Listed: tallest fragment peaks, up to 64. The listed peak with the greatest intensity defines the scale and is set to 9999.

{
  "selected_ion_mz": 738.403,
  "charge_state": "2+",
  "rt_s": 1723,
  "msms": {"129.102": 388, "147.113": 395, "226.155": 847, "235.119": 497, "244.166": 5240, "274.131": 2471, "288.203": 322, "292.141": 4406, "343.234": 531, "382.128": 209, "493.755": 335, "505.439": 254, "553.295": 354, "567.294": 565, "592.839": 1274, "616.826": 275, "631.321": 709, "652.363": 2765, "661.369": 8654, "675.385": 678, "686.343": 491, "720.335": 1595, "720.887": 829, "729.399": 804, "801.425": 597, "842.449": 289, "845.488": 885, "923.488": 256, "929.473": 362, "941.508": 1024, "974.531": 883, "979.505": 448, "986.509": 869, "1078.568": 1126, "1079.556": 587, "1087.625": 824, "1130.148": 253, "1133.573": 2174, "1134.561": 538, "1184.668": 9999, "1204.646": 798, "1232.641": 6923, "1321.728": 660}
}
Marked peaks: 147.113 (y1), 244.166 (y2), 343.234 (y3), 675.385 (y7), 845.488 (y9), 974.531 (y10), 1087.625 (y11), 1184.668 (y12), 592.839 (y12^2), 1321.728 (y13), 661.369 (y13^2), 292.141 (b3), 631.321 (b6), 801.425 (b8), 986.509 (b11), 493.755 (b11^2), 1133.573 (b12), 567.294 (b12^2), 1232.641 (b13), 616.826 (b13^2), 129.102 (y1-H2O), 226.155 (y2-H2O), 274.131 (b3-H2O), 1204.646 (a13), 729.399 (precursor-H2O^2), 235.119 (PH internal)
Interpretation: GPHPIQ(+0.98)GIGAGFVPK
Conf.: 99%
Mods: deamidation on Q6; Theoretical neutral mass: 1474.7932 Da; Share of listed intensity explained: 82%; Bond coverage: 10 of 14; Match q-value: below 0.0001; Protein match: Cysteine synthase (cysK1, A0A0D8FRU4); Location: 216-230; Precursor neutral mass: 1474.791 Da; Order taken from the database: G1-P2, G7-I8, G9-G11

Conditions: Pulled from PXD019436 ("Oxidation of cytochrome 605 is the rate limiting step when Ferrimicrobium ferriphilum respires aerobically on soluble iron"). Sample organism: Ferrimicrobium acidiphilum DSM 19497. Recorded for this sample: strain: DSM 19497; material: cells. enzyme=trypsin. Mass spectrometer: Orbitrap Fusion. Fragmentation method: HCD.